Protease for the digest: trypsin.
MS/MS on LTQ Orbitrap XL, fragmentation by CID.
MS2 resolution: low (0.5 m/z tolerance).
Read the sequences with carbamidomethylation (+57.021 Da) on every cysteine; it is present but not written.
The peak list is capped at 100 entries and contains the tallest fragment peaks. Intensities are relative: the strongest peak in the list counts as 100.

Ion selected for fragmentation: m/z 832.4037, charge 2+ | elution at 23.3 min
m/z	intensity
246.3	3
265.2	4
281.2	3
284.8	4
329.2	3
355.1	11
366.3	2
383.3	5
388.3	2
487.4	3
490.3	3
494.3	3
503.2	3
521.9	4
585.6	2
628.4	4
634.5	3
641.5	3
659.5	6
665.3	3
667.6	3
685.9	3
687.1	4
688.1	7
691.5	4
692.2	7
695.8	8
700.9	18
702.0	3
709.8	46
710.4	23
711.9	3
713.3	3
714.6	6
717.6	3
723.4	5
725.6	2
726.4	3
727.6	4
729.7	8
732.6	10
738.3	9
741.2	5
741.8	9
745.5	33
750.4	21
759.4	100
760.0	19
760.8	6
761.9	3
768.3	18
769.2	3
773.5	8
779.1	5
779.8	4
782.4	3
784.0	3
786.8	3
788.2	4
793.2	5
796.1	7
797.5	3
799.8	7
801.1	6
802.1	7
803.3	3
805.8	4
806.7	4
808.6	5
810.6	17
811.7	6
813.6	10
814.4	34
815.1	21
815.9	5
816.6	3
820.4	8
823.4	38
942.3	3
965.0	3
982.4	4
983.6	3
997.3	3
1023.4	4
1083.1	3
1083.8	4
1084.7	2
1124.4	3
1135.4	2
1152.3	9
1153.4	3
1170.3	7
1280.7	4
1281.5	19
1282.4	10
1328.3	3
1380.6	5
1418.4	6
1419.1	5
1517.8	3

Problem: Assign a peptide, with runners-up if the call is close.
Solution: TSTGFSTGGAREEHVK
Confidence: 99%

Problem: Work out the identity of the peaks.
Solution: 246.3: y2, 329.2: b4-H2O, 366.3: y3-NH3, 383.3: y3, 700.9: b14-H2O 2+, 709.8: b14 2+, 738.3: y14 2+, 750.4: b15-H2O 2+, 759.4: b15 2+, 768.3: a9, 797.5: y6, 823.4: parent-H2O 2+, 982.4: y9, 1023.4: b11, 1152.3: b12, 1153.4: b12 iso1, 1281.5: b13, 1282.4: b13 iso1, 1517.8: b15

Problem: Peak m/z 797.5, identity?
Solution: The peak at m/z 797.5 comes from y6, that is, the last 6 residues (REEHVK), charge 1+.

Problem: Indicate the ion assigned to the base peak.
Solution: m/z: 759.4 | Ion: b15 2+ | Description: the first 15 residues (TSTGFSTGGAREEHV), charge 2+

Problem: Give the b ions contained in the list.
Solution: b11, b12, b13, b14 and b15.

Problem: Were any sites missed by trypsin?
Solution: Cleavage did not occur after R11; the total is 1.